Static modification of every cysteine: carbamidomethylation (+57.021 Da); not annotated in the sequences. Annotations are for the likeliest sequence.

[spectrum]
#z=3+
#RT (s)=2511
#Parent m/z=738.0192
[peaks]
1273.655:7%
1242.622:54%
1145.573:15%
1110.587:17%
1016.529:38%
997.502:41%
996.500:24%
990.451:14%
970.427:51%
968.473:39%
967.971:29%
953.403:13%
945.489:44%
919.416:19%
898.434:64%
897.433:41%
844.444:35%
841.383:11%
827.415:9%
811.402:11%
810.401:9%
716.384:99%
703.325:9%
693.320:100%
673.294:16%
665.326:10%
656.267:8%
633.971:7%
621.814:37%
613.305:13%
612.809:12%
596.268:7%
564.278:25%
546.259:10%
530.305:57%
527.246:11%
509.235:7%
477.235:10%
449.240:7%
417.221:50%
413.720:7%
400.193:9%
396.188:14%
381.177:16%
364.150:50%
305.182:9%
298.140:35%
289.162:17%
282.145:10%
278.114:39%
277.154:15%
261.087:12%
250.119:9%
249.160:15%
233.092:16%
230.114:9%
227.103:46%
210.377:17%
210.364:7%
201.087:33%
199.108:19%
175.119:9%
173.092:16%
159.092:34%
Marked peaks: 159.092 -> immonium W, 173.092 -> int. AT, 175.119 -> y1+, 199.108 -> int. EP-CO, 227.103 -> int. EP, 230.114 -> int. TQ, 250.119 -> a2+, 261.087 -> b2-NH3+, 278.114 -> b2+, 282.145 -> int. PPS, 289.162 -> y2+, 298.140 -> int. PAE, 396.188 -> int. NPPS, 400.193 -> y3-NH3+, 417.221 -> y3+, 527.246 -> int. PEATQ, 530.305 -> y4+, 612.809 -> y10-H2O++, 613.305 -> y10-NH3++, 621.814 -> y10++, 656.267 -> b7-NH3+, 673.294 -> b7+, 716.384 -> y5+, 841.383 -> b9+, 844.444 -> y6+, 945.489 -> y7+, 953.403 -> b10-NH3+, 967.971 -> y18++, 968.473 -> y18++ iso1, 970.427 -> b10+, 1016.529 -> y8+, 1145.573 -> y9+, 1242.622 -> y10+
Top hit: YNPPSGGPAEPEATQWIQNR (0.99)
Calculated monoisotopic mass: 2211.0345 Da
Precursor error: +0.6 ppm
Intensity explained: 59%
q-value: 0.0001
Protein's organism: Synechocystis sp.
Precursor neutral mass: 2211.036 Da
Likely interfering peptide: AEYLVSYDNLSAK, charge 2, m/z 736.87; its peaks: 201.087 -> b2+, 305.182 -> y3+, 364.150 -> b3+, 477.235 -> b4+, 810.401 -> y7+, 897.433 -> y8+, 996.500 -> y9+

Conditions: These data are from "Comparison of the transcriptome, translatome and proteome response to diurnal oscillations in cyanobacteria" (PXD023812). Biological source: Synechocystis sp. PCC 6803 substr. GT-I. The sample: strain: PCC 6803 substrain GT-I; material: cells; medium: BG-11; setting: turbidostat photobioreactor, artificial day-night light regime, 7% CO2. Proteolysis: trypsin. Spectra were recorded on Q Exactive HF using HCD fragmentation.